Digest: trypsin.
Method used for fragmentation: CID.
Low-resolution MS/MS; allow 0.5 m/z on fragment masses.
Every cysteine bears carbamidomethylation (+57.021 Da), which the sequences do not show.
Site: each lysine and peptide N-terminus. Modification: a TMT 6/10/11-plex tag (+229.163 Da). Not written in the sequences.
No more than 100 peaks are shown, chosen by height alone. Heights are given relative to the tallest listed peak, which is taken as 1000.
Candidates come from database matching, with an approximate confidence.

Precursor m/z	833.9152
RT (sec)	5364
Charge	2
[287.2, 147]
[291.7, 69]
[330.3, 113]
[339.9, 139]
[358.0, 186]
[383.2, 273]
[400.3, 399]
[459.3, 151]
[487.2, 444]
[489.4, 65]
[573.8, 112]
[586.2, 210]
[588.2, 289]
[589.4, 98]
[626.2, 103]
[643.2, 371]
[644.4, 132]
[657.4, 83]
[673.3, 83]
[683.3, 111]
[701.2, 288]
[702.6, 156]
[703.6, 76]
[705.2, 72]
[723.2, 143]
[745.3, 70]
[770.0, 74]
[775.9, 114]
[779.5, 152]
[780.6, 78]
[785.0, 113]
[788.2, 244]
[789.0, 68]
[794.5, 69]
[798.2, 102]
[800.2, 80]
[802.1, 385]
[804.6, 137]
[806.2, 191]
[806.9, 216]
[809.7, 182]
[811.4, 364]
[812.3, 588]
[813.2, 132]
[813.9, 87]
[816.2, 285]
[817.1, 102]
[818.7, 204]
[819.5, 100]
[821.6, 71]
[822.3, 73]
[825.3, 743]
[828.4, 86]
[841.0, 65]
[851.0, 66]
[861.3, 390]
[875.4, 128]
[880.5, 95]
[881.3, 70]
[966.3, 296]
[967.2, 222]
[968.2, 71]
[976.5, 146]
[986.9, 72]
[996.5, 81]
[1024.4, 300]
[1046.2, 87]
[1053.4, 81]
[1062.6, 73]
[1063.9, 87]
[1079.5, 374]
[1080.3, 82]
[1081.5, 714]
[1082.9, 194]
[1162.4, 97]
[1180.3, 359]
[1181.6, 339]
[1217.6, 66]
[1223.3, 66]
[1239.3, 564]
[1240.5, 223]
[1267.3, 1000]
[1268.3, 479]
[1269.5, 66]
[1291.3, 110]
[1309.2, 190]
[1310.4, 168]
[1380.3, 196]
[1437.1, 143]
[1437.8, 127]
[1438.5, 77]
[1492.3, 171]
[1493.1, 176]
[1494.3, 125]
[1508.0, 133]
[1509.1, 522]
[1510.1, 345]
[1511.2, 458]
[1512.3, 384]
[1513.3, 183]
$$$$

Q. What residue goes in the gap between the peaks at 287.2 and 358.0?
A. That is a gap of 70.8, so it matches alanine (A) (residue mass 71.0).

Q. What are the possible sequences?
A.
1. GAETLCYGWPQR 0.99

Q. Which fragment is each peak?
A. 287.2 b1, 339.9 b2-H2O, 358.0 b2, 383.2 y3-NH3, 400.3 y3, 459.3 a3, 487.2 b3, 586.2 y4, 588.2 b4, 589.4 b4 iso1, 626.2 y5-NH3, 643.2 y5, 673.3 a5, 683.3 b5-H2O, 701.2 b5, 806.2 y6, 861.3 b6, 966.3 y7, 967.2 y7 iso1, 1024.4 b7, 1079.5 y8, 1080.3 y8 iso1, 1081.5 b8, 1162.4 y9-H2O, 1180.3 y9, 1267.3 b9, 1268.3 b9 iso1, 1380.3 y11

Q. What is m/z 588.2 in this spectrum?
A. At m/z 588.2: b4, corresponding to the first 4 residues (GAET), charge 1+.

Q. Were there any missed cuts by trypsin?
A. No missed cleavages.